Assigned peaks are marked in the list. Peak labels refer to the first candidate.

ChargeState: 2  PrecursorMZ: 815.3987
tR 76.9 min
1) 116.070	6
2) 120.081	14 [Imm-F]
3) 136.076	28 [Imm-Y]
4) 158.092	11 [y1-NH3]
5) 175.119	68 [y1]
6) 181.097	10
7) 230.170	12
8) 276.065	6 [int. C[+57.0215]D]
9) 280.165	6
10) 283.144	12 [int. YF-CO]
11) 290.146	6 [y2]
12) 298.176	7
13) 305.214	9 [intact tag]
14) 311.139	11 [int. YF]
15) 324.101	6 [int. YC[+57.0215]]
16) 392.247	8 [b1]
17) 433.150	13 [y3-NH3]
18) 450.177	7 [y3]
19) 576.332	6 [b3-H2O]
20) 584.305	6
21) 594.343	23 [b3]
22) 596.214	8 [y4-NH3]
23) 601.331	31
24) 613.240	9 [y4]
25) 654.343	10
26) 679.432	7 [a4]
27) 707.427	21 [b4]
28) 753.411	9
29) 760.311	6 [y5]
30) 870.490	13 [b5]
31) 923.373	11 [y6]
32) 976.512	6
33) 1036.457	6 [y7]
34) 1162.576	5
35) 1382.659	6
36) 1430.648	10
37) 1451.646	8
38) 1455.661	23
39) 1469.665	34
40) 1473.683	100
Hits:
* [+304.2071]-STTIYFYC[+57.0215]DR (99%)
Molecular formula: C67[13C]7H109N15[15N]2O22S | Mass error: -0.1 ppm | Cleavages seen: 8 of 9 | Observed mass: 1628.783 Da | Order taken from the database: none

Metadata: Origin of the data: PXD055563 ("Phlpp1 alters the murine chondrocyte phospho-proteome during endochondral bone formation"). The sample was obtained from Mus musculus. Recorded for this sample: material: chondrocytes; extract: total protein (unenriched); fraction: 06. The peptides come from proteins digested with trypsin. Instrument = Orbitrap Fusion Lumos.